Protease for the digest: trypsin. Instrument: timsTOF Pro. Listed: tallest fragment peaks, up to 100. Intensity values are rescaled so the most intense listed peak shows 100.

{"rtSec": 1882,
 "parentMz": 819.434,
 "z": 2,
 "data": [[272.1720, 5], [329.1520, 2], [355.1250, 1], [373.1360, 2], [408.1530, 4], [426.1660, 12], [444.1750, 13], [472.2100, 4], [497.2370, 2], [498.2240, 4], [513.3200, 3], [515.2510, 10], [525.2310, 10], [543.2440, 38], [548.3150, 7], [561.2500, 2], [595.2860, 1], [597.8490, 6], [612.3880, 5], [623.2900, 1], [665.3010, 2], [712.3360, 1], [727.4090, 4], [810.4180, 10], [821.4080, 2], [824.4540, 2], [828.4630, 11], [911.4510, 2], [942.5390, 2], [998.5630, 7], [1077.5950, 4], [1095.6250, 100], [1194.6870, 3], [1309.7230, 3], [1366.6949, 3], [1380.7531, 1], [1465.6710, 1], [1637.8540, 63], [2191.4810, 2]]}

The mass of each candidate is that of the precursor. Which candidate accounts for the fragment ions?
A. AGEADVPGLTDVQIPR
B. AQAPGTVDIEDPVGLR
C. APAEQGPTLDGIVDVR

A fits best.

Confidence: firm, 99%
Peak identities:
y2 +PR	272.1720
y4 +QI	513.3200
y5 +V	612.3880
y6 +D	727.4090
y7 +T	828.4630
y9 +GL	998.5630
y10 +P	1095.6250
y10 2+	548.3150
y11 +V	1194.6870
y11 2+	597.8490
y12 +D	1309.7230
y13 +A	1380.7531
b4	329.1520
b5 +D	444.1750
b6 +V	543.2440
b10	911.4510
b14	1366.6949
y10-H2O	1077.5950
b5-H2O	426.1660
b6-H2O	525.2310
a6	515.2510
parent-H2O 2+	810.4180
parent	1637.8540
internal GEAD	373.1360